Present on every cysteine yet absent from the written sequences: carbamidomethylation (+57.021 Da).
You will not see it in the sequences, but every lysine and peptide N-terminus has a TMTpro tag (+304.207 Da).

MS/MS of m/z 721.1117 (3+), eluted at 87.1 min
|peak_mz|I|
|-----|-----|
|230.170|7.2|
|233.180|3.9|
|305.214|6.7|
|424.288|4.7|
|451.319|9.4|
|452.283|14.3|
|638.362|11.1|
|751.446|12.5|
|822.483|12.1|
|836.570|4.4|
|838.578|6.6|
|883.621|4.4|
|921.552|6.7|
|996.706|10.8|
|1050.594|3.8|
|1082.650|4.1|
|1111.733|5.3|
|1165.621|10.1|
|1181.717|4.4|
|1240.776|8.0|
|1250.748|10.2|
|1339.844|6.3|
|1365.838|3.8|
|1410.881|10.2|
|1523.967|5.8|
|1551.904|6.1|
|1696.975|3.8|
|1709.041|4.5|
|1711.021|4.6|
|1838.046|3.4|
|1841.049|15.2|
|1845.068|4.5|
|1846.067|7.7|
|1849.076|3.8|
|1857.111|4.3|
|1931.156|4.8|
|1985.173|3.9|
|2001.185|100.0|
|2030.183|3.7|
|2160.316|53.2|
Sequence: FWLAVEDLKK 0.99
Modifications: only the fixed ones | Formula: C85[13C]21H168N16[15N]6O24 | Monoisotopic mass: 2160.3128 Da | Mass error: +0.2 ppm | Share of listed intensity explained: 36% | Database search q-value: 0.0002 | Source protein: Regulator of G-protein signaling 7 (Rgs7, P49803)
Labelled peaks:
305.214 tag ion
424.288 a1
451.319 y1
452.283 b1
638.362 b2
751.446 b3
822.483 b4
883.621 y2
921.552 b5
996.706 y3
1050.594 b6
1111.733 y4
1165.621 b7
1240.776 y5
1339.844 y6
1410.881 y7
1523.967 y8
1711.021 b9

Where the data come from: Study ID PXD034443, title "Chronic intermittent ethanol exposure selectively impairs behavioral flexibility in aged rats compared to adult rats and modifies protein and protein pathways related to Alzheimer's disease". This one is from Rattus norvegicus. Experimental condition: material: hippocampus; time: aged (70 weeks old at start); tmt mix: ethanol gavage and water gavage rats; fraction: 21. Digestion: trypsin. Instrument = Q Exactive HF.